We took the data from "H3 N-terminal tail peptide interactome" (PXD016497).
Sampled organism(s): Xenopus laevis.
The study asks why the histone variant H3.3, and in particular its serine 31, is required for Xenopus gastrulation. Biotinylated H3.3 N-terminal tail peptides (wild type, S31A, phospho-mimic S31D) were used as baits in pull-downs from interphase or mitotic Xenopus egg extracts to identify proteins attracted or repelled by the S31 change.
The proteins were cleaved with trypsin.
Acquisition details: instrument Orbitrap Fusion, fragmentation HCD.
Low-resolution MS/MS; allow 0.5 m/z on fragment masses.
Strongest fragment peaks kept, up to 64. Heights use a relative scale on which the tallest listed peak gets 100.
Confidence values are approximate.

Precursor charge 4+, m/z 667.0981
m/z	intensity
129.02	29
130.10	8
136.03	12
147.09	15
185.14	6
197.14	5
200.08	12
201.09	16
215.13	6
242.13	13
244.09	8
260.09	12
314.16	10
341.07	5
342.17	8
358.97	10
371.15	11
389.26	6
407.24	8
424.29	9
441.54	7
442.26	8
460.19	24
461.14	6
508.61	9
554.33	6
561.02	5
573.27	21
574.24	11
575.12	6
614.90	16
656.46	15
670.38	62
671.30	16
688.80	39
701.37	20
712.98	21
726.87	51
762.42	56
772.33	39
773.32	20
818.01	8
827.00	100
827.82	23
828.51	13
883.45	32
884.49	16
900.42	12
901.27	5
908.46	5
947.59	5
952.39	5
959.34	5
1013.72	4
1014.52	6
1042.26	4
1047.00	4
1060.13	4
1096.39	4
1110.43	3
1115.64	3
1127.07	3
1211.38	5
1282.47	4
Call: KLEGDSTDLHDQIAELQAQIAELK
Confidence: 0.99
PTMs: none; Chemical formula: C114H189N31O42; Monoisotopic mass: 2664.3606 Da; Error: +1.0 ppm; Intensity explained: 61%; Cleavages seen: 17 of 23; Observed mass: 2664.363 Da
Annotation:
129.02: y1-H2O
147.09: y1
242.13: b2
260.09: y2
371.15: b3
389.26: y3
460.19: y4
461.14: y4 isotope
508.61: b14+++
573.27: y5
670.38: b12++
701.37: y6
726.87: b13++
762.42: b14++
772.33: y7
773.32: y7 isotope
818.01: b15-H2O++
827.00: b15++
883.45: b16++
900.42: y8
901.27: y8 isotope
947.59: b17++
959.34: b9
1047.00: b19++
1096.39: b10
1211.38: b11